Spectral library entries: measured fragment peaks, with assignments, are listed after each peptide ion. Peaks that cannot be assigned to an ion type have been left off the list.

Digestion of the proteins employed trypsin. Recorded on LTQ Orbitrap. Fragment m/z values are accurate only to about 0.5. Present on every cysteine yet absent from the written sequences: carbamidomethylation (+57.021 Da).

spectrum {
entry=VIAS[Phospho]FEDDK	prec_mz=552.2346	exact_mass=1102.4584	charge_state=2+
m/z	Abund [%]	label
892.40	22	y7+i
891.27	100	y7
843.40	3	b7+i
842.35	13	b7
821.23	6	y6+i
820.28	16	y6
794.37	15	y7-H3PO4+i
793.33	69	y7-H3PO4
744.26	9	b7-H3PO4
727.31	5	b6
722.39	6	y6-H3PO4
653.25	4	y5
629.40	3	b6-H3PO4
488.18	3	y4-H2O
377.25	5	y3
353.17	3	b4-H3PO4
262.23	11	y2
213.13	10	b2
185.24	17	a2
}
Estimated confidence: 98%

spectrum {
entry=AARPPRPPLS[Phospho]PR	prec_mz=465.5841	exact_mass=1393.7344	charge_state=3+
m/z	Abund [%]	label
648.21	13	y6-H3PO4
513.54	100	b10-H3PO4(2+)
325.22	13	b6(2+) or y5(2+)
299.05	3	b3
272.15	22	y2
175.08	2	y1
}
Estimated confidence: 90%

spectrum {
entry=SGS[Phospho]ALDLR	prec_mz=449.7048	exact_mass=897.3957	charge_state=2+
m/z	Abund [%]	label
754.34	6	y6
656.31	4	y6-H3PO4
611.29	41	b6
569.43	4	y5-H2O
517.47	3	y4+i
516.42	40	y4
513.24	27	b6-H3PO4
496.20	8	b5
440.50	13	precursor-H2O(2+)
357.32	13	y7-H3PO4(2+)
328.73	100	y6-H3PO4(2+)
288.25	76	y2
285.09	16	b4-H3PO4
175.15	7	y1
}
Estimated confidence: 98%